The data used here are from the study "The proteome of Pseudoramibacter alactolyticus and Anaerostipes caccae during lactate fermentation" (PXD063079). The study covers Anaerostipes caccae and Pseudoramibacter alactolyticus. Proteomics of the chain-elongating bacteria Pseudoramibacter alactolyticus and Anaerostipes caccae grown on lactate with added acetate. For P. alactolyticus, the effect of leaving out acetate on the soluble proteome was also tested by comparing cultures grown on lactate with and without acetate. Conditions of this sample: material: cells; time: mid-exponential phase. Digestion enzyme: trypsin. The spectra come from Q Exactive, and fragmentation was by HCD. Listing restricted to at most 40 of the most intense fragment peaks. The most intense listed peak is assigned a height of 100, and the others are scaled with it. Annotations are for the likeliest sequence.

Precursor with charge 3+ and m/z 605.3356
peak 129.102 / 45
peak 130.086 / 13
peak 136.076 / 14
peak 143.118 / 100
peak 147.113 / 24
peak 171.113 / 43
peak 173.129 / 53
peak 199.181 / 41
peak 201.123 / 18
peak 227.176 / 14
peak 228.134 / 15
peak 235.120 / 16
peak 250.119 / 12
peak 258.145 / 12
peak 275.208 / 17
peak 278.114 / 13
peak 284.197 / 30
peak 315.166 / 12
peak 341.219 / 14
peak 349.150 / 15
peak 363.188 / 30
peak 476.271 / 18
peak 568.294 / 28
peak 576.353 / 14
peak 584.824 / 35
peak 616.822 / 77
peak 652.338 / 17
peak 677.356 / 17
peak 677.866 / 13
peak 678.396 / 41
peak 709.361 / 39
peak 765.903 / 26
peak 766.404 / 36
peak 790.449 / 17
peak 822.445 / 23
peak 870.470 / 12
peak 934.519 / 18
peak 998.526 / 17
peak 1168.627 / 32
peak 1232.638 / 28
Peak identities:
m/z 147.113: y1 +K
m/z 363.188: y3 +SE
m/z 476.271: y4 +L
m/z 998.526: y8
m/z 568.294: y9(2+) +H
m/z 1232.638: y10 +P
m/z 616.822: y10(2+)
m/z 652.338: y11(2+) +A
m/z 709.361: y12(2+) +N
m/z 765.903: y13(2+) +I
m/z 822.445: y14(2+) +L
m/z 171.113: b2 +GI
m/z 284.197: b3 +L
m/z 129.102: y1-H2O
m/z 130.086: y1-NH3
m/z 258.145: y2-H2O
m/z 934.519: y8-CH4SO
m/z 584.824: y10-CH4SO(2+)
m/z 790.449: y14-CH4SO(2+)
m/z 870.470: y15-NH3(2+)
m/z 143.118: a2
m/z 173.129: internal LS-CO
m/z 199.181: internal IL-CO
m/z 201.123: internal LS
m/z 227.176: internal IL
m/z 228.134: internal IN
m/z 235.120: internal PH
m/z 341.219: internal LIN
m/z 136.076: Imm-Y
m/z 766.404: y13(2+) 13C
Putative IDs:
1. GILINAPHYM(+15.99)IVLSEK (firm)
Mods: oxidation on M10 | Molecular formula: C83H136N20O23S | Monoisotopic mass: 1812.9808 Da | Share of listed intensity explained: 82% | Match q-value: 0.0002 | Species: Anaerostipes caccae | Precursor neutral mass: 1812.985 Da